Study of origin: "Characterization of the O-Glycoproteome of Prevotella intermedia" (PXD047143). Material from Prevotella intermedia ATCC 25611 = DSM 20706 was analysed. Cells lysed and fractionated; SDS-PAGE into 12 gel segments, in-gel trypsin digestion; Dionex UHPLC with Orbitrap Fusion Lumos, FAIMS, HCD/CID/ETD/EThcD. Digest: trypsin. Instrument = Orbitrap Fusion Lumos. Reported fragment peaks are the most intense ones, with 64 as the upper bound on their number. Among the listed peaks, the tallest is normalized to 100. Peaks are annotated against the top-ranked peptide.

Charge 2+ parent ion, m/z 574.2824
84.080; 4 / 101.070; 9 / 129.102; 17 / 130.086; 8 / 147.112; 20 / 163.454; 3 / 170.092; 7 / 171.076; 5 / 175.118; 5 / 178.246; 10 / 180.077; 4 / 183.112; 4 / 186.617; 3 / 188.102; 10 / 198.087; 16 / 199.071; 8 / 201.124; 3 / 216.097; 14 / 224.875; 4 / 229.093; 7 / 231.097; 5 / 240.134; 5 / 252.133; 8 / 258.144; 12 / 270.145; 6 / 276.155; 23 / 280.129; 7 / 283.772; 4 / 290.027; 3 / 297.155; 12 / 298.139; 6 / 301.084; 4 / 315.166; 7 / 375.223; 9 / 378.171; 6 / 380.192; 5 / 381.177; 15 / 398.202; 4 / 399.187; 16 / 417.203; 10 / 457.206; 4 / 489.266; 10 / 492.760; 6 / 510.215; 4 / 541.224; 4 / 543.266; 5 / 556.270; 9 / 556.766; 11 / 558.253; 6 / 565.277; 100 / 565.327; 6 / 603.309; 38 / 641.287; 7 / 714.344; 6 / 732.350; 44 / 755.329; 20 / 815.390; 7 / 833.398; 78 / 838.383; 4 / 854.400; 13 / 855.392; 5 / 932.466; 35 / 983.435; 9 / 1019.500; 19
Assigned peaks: 147.112 y1 +K; 276.155 y2 +E; 375.223 y3 +V; 489.266 y4 +N; 603.309 y5 +N; 732.350 y6 +E; 833.398 y7 +T; 417.203 y7^2; 932.466 y8 +V; 1019.500 y9 +S; 216.097 b2 +QS; 315.166 b3 +V; 129.102 y1-18; 130.086 y1-17; 258.144 y2-18; 714.344 y6-18; 815.390 y7-18; 198.087 b2-18; 199.071 b2-17; 297.155 b3-18; 298.139 b3-17; 398.202 b4-18; 399.187 b4-17; 641.287 b6-18; 755.329 b7-18; 854.400 b8-18; 983.435 b9-18; 101.070 a1; 188.102 a2; 565.277 parent-18^2; 183.112 VT-18 internal; 201.124 VT internal; 229.093 NN internal; 231.097 TE internal; 457.206 ENNV internal; 84.080 imm. K-17
Proposed peptide: QSVTENNVEK (very high, 99%)
PTMs: none
Elemental formula: C46H78N14O20
Mass error: -1.2 ppm